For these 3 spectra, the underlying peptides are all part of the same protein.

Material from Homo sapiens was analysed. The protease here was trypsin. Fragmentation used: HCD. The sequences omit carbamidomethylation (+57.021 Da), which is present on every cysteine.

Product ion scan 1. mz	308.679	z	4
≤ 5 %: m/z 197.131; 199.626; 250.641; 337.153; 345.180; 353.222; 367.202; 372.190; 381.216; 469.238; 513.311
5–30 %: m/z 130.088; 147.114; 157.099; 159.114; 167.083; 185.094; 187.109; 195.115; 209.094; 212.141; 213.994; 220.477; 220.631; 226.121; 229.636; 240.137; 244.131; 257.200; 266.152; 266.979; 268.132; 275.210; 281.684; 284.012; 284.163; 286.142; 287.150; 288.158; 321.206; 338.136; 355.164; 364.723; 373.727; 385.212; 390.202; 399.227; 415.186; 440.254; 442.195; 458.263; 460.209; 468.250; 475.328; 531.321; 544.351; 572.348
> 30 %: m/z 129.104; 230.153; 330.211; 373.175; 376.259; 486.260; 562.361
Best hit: DKEISPSVTKK [99%]
Annotated peaks:
ion	m/z
y1+	147.11
y2+	275.21
y3+	376.26
y4+	475.33
y4+++	159.11
y5+	562.36
y5++	281.68
y6++	330.21
y6+++	220.48
y7++	373.73
b2+	244.13
b3+	373.18
b4+	486.26
b5++	287.15
y1-H2O+	129.10
y1-NH3+	130.09
y2-H2O+	257.20
y5-H2O+	544.35
y6-H2O++	321.21
y7-H2O++	364.72
b2-H2O+	226.12
b3-H2O+	355.16
b4-H2O+	468.25
b4-NH3+	469.24
a3+	345.18
a4+	458.26
internal-SP-CO	157.10
internal-SP-H2O	167.08
internal-SP	185.09
internal-SV	187.11
internal-TK-H2O	212.14
internal-TK	230.15
internal-PSV-H2O	266.15
internal-PSV	284.16
internal-SVT	288.16
internal-ISPS	385.21
internal-PSVTK	513.31

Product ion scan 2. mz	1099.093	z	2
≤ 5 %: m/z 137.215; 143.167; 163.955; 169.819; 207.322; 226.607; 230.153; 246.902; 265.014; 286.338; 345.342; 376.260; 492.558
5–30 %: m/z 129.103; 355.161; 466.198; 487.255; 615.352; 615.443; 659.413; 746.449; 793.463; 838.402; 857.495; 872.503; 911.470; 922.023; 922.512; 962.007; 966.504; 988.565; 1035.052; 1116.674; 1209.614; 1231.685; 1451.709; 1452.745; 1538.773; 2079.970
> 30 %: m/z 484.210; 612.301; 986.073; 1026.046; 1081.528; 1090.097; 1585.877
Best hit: [-17.0265]-QDKEKPEKDKEISPSVTKK [99%]
Annotated peaks:
ion	m/z
y3+	376.26
y6+	659.41
y7+	746.45
y9+	988.57
y10+	1116.67
y11+	1231.69
y14+	1585.88
y14++	793.46
y15++	857.50
y16++	922.02
y17++	986.07
b3+	355.16
b4+	484.21
b5+	612.30
b7+	838.40
b8+	966.50
b9+	1081.53
b10+	1209.61
b12+	1451.71
b13+	1538.77
b16++	911.47
b17++	962.01
b18++	1026.05
y1-H2O+	129.10
y18-NH3++	1035.05
b4-H2O+	466.20
p-H2O++	1090.10
internal-TK	230.15

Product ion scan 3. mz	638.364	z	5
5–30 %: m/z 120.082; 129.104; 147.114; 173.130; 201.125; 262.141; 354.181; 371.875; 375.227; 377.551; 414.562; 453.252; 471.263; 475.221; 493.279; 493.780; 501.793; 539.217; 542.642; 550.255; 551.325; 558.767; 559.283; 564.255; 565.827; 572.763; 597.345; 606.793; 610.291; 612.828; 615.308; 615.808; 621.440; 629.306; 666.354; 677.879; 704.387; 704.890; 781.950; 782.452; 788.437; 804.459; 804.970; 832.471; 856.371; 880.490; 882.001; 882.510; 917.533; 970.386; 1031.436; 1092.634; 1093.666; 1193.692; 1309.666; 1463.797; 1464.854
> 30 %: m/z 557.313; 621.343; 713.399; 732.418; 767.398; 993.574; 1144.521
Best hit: LKNVDRSTAQQLAVTVGNVTVIITDFKEK [99%]
Annotated peaks:
ion	m/z
y1+	147.11
y4+	551.33
y5+	666.35
y6+	767.40
y7+	880.49
y8+	993.57
y9+	1092.63
y10+	1193.69
y10++	597.35
y13+	1463.80
y13++	732.42
y14++	781.95
y15++	832.47
y16++	882.00
y17++	917.53
b9++	493.28
b10++	557.31
b10+++	371.88
b11++	621.34
b11+++	414.56
b12++	677.88
b13++	713.40
b15+++	542.64
y1-H2O+	129.10
b11-NH3++	612.83
b13-H2O++	704.39
b13-NH3++	704.89
b15-H2O++	804.46
b17-H2O++	882.51
internal-VT-CO	173.13
internal-VT	201.13
imm F	120.08
b9++ M+1	493.78
y14++ M+1	782.45

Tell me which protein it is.
RING1 and YY1-binding protein (RYBP, Q8N488).

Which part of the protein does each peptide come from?
QDKEKPEKDKEISPSVTKK (87-105), DKEISPSVTKK (95-105), LKNVDRSTAQQLAVTVGNVTVIITDFKEK (148-176).

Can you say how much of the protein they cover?
Coverage = 48/228 residues = 21%.